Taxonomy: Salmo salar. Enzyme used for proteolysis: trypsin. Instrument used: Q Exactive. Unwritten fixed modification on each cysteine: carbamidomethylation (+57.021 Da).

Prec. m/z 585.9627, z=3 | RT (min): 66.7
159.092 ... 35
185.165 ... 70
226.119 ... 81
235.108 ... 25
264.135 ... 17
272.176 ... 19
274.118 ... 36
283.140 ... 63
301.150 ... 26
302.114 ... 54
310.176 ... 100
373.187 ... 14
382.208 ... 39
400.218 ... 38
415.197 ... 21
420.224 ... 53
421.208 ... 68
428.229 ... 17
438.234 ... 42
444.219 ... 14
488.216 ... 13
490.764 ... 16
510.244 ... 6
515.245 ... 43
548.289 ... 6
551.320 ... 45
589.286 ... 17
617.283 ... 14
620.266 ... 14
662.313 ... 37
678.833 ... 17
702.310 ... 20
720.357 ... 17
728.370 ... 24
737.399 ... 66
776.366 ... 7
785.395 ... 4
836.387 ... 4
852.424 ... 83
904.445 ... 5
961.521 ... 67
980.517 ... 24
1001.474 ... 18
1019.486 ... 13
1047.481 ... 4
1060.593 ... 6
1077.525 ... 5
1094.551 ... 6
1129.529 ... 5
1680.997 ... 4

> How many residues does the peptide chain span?
The peptide has 14 residues.

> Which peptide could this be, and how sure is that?
1. DGKVDFNKDWIQYK | 0.99

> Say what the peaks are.
159.092 [imm W], 274.118 [internal DW-CO], 283.140 [b3-H2O], 301.150 [b3], 302.114 [internal DW], 310.176 [y2], 382.208 [b4-H2O], 400.218 [b4], 415.197 [internal DWI], 420.224 [y3-H2O], 421.208 [y3-NH3], 428.229 [internal WIQ], 438.234 [y3], 444.219 [b8-NH3^2], 490.764 [y7^2], 510.244 [b9^2], 515.245 [b5], 551.320 [y4], 662.313 [b6], 678.833 [y10^2], 728.370 [y11^2], 737.399 [y5], 776.366 [b7], 852.424 [y6], 904.445 [b8], 980.517 [y7], 1001.474 [b9-H2O], 1019.486 [b9], 1077.525 [y8-NH3], 1094.551 [y8]

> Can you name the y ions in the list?
y2, y3, y4, y5, y6, y7, y8, y10 and y11.

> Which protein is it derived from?
Fibrinogen gamma chain (fgg, A0A1S3RF10), residues 218 to 231.

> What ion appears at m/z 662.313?
m/z 662.313, ion b6, the first 6 residues (DGKVDF), charge 1+.

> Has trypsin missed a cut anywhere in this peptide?
2; cleavage was missed after K3 and K8.